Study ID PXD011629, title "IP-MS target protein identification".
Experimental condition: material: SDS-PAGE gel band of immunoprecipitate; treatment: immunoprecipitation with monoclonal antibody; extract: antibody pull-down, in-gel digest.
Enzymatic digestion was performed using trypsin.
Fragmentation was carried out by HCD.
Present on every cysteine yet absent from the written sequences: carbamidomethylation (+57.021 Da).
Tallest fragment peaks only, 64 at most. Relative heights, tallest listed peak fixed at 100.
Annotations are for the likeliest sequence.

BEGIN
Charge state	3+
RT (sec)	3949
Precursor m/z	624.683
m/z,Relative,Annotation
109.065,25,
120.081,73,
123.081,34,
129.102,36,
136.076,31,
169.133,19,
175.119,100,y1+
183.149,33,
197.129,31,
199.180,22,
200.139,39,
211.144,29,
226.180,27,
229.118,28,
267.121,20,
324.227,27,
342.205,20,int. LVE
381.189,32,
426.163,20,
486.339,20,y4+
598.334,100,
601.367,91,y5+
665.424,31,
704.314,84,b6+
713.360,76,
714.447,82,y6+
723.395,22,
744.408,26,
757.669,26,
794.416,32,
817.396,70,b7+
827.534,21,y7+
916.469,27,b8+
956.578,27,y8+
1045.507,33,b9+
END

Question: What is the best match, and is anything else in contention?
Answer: RSCQTALVEILDVIVR
Probability correct: 99%

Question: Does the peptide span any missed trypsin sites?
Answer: n = 1; after R1.

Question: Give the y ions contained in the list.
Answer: y1, y4, y5, y6, y7 and y8.